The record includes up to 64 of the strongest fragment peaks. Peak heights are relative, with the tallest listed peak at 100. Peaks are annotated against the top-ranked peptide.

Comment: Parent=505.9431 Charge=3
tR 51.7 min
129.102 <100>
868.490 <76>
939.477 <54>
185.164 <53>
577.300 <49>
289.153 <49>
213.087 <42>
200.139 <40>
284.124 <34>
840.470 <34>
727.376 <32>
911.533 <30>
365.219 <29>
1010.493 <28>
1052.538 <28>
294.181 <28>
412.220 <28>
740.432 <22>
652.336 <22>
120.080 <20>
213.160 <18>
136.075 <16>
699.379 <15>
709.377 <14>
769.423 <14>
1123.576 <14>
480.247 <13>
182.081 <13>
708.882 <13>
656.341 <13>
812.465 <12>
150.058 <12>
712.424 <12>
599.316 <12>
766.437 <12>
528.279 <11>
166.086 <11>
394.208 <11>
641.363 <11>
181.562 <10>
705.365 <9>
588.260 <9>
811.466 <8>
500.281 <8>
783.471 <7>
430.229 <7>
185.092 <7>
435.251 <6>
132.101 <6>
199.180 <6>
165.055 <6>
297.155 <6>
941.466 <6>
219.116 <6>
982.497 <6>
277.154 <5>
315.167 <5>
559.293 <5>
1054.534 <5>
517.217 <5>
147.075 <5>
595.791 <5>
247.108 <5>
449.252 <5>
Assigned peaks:
ion	m/z
y1 +F	166.086
y2 +K	294.181
y3 +A	365.219
y4 +D	480.247
y5 +P	577.300
y5++	289.153
y7 +GA	705.365
y11++	595.791
y12++ +I	652.336
y13++ +L	708.882
b2 +VL	213.160
b6	740.432
b7 +A	811.466
b8 +G	868.490
y2-NH3	277.154
y5-H2O	559.293
a2	185.164
a7	783.471
internal APD	284.124
internal AGAP	297.155
internal DAK	315.167
internal PDAK	412.220
internal IREE	528.279
Imm-F	120.080
Peptide matches:
- VLIREEAGAPDAKF, secure
Elemental formula: C68H110N18O21; Monoisotopic mass: 1514.8093 Da; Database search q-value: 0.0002; Protein match: Arf-GAP with GTPase, ANK repeat and PH domain-containing protein 2 (AGAP2, Q99490); Residues: 455-468; Organism: Homo sapiens; Stretches of unproven order: R4-E6

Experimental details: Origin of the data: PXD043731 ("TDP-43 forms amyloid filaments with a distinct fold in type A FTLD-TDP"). The origin of the sample is Homo sapiens. Protein digestion was performed with chymotrypsin. For these measurements the instrument was Orbitrap Eclipse and fragmentation was done by HCD.